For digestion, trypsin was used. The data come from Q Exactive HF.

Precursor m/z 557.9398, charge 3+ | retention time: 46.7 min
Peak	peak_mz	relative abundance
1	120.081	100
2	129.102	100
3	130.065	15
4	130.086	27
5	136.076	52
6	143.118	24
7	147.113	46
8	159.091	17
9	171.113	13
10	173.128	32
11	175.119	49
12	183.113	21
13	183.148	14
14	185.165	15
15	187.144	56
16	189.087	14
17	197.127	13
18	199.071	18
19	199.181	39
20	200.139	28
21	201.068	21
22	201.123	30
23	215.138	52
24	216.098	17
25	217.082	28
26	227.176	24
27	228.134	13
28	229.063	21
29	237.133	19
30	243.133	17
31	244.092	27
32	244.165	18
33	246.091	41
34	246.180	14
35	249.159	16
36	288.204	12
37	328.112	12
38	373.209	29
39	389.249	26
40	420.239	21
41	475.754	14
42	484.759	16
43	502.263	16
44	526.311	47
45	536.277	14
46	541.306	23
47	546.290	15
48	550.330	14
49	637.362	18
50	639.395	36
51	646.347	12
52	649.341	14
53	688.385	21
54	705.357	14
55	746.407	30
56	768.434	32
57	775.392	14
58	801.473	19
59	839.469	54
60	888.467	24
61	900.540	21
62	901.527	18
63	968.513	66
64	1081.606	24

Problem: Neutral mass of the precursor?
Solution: By the relation M = (m/z − 1.00728) × 3, M is 1670.798 Da.

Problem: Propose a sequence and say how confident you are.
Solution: MNESEIEAEIHTLR (confident)

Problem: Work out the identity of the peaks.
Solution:
175.119,y1
229.063,b2-NH3
246.091,b2
288.204,y2
389.249,y3
420.239,y7(2+)
475.754,y8-H2O(2+)
484.759,y8(2+)
526.311,y4
541.306,y9(2+)
639.395,y5
649.341,y11(2+)
705.357,y12-NH3(2+)
768.434,y6
839.469,y7
968.513,y8
1081.606,y9

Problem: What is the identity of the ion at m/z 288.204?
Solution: The annotation at m/z 288.204 is y2, which stands for the last 2 residues (LR), charge 1+.